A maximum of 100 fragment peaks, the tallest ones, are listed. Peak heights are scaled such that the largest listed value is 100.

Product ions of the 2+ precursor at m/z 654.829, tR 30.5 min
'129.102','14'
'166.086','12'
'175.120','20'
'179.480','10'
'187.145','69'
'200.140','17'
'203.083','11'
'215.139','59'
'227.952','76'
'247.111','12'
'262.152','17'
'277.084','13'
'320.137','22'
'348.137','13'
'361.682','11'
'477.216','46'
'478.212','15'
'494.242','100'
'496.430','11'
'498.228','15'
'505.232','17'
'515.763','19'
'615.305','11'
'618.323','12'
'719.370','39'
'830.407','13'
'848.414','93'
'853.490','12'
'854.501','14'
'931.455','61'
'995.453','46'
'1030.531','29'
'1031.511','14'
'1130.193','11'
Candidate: TLVM(ox)ETLNESR
Certainty: firm, 99%
PTMs: oxidation on M4
Calculated monoisotopic mass: 1307.6391 Da
Cleavages seen: 8 of 10
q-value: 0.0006
Protein match: RUS1 family protein C16orf58 homolog (CUNH16orf58, G5BYB7)
Protein positions: 282-292
Neutral mass: 1307.643 Da
Order not fixed by the main ion series: T1-L2, N8-E9
Fragment ions: 175.120: y1+; 262.152: y2+; 505.232: y4+; 618.323: y5+; 719.370: y6+; 848.414: y7+; 995.453: y8+; 498.228: y8++; 215.139: b2+; 830.407: y7-H2O+; 931.455: y8-CH4SO+; 187.145: a2+; 247.111: internal VM(ox); 277.084: internal M(ox)E

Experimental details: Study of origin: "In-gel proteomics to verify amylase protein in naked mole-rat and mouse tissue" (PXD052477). The study's record names Mus musculus and Heterocephalus glaber. Recorded for this sample: extract: in-gel tryptic digest. Cleaved with trypsin. Fragmentation was carried out by HCD, with Orbitrap Exploris 480 as the instrument.